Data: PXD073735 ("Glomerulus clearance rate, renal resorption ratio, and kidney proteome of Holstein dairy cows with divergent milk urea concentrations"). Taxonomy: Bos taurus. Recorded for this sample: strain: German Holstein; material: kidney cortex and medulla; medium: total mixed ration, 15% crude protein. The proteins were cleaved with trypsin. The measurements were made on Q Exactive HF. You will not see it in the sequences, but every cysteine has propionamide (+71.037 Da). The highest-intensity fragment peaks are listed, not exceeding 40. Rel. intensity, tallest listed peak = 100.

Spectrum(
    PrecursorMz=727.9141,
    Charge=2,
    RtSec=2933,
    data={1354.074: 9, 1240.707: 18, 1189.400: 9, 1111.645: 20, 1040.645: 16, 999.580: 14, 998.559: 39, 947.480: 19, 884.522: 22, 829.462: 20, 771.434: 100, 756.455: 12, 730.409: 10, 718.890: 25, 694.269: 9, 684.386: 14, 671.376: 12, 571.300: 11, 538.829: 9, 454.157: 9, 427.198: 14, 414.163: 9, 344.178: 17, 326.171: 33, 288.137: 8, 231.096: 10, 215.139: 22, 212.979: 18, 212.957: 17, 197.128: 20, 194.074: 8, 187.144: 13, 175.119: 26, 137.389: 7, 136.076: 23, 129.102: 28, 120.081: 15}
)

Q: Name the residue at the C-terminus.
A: Residue: arginine (R).

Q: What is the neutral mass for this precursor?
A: Result 1453.814 Da; calc: (m/z − 1.00728) × 2.

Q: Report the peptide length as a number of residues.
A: Peptide length = 12 residues.

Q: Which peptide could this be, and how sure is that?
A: ITELNLPEELKR
How sure: 99%
Also possible: none

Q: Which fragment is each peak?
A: 175.12 y(1), 187.14 a(2), 197.13 b(2)-H2O, 215.14 b(2), 231.10 internal TE, 326.17 b(3)-H2O, 344.18 b(3), 571.30 b(5), 671.38 y(11)^2, 684.39 b(6), 771.43 y(6), 884.52 y(7), 998.56 y(8), 1111.65 y(9), 1240.71 y(10)

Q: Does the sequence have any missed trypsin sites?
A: Yes; the enzyme missed 1, after K11.

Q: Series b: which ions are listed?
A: b2, b3, b5 and b6.

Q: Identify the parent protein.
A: Ankyrin repeat and SOCS box containing 9 (ASB9, G3MZM5), residues 288 to 299.